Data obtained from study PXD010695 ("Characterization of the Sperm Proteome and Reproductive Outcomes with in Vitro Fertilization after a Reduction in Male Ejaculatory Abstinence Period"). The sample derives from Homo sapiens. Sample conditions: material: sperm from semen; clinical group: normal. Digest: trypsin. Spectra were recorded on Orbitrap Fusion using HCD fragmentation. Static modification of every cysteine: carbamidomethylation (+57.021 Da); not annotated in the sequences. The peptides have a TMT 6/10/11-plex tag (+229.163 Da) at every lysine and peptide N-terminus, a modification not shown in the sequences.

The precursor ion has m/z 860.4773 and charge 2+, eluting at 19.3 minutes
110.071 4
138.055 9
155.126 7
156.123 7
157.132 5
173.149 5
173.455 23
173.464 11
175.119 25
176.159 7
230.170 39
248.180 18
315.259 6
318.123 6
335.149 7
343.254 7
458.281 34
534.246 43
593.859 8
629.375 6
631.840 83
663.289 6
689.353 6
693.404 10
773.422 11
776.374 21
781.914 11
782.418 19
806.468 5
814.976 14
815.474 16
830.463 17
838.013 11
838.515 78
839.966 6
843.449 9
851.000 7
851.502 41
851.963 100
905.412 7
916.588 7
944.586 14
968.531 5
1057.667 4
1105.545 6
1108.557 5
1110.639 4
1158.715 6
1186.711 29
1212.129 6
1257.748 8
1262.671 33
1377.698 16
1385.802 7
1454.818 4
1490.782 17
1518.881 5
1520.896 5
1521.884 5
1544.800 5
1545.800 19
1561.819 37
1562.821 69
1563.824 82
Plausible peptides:
1. LDKELEAQCR - 99%
Mass error: +0.6 ppm; Explained intensity: 48%; Bond coverage: 9 of 9; Source protein: Actin-like protein 10 (ACTL10, Q5JWF8); Taxon: Homo sapiens; Precursor neutral mass: 1718.940 Da
Annotated peaks: [(175.119, "y1"), (230.170, "whole tag"), (315.259, "a1"), (318.123, "y2-NH3"), (335.149, "y2"), (343.254, "b1"), (458.281, "b2"), (534.246, "y4"), (593.859, "b6++"), (629.375, "b7++"), (631.840, "y8++"), (663.289, "y5"), (689.353, "y9++"), (693.404, "b8++"), (773.422, "b9++"), (776.374, "y6"), (851.963, "p-NH3++"), (905.412, "y7"), (916.588, "a4"), (944.586, "b4"), (1057.667, "b5"), (1158.715, "a6"), (1186.711, "b6"), (1257.748, "b7"), (1262.671, "y8"), (1377.698, "y9"), (1385.802, "b8")]